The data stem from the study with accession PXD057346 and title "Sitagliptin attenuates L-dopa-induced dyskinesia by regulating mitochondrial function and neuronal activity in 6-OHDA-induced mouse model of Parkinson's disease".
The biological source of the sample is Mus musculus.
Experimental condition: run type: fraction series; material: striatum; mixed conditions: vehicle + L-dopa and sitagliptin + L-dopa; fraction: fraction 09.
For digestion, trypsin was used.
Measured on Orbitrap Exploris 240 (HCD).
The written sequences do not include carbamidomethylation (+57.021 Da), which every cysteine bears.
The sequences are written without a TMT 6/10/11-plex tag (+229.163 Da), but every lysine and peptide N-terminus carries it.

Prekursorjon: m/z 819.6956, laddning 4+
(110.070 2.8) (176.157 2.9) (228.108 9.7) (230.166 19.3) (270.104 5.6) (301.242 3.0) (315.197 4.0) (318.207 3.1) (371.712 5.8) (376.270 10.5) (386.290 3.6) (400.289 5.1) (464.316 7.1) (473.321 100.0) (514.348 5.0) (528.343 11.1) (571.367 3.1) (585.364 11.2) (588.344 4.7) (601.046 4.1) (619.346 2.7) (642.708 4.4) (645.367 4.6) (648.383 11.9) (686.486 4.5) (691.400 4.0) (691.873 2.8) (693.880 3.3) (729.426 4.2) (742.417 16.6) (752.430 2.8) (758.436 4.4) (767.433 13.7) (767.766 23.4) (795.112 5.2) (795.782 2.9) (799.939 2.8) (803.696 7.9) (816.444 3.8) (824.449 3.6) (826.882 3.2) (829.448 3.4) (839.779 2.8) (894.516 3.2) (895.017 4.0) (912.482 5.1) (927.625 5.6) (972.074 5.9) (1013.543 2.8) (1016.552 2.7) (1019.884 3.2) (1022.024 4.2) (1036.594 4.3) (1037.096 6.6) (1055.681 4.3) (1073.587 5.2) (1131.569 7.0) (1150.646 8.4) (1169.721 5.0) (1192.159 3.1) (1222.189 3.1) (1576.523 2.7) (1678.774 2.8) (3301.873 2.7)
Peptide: VKLQQNPGKFDELDM[Oxidation]SPGDPK
Match probability: 99%
Calculated mass: 3274.8043 Da
Precursor error: -15.6 ppm
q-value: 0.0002
Source protein: TBC1 domain family member 10A (Tbc1d10a, P58802)
Protein positions: 129-149
Organism: Mus musculus
Precursor neutral mass: 3274.753 Da
What each peak is:
cleaved tag	230.166
int. PGD	270.104
a1	301.242
y5^2	371.712
y1	376.270
b3^2	400.289
b4^2	464.316
y2	473.321
b5^2	528.343
b6^2	585.364
y3	588.344
y4	645.367
b11^3	648.383
b2	686.486
b12^3	691.400
y5	742.417
b14^3	767.433
b14^3+i	767.766
precursor-CH4SO^4	803.696
b15^3	816.444
y6	829.448
y7-CH4SO	912.482
b4	927.625
b11^2	972.074
b12^2	1036.594
b12^2+i	1037.096
b5	1055.681
b14^2	1150.646
b6	1169.721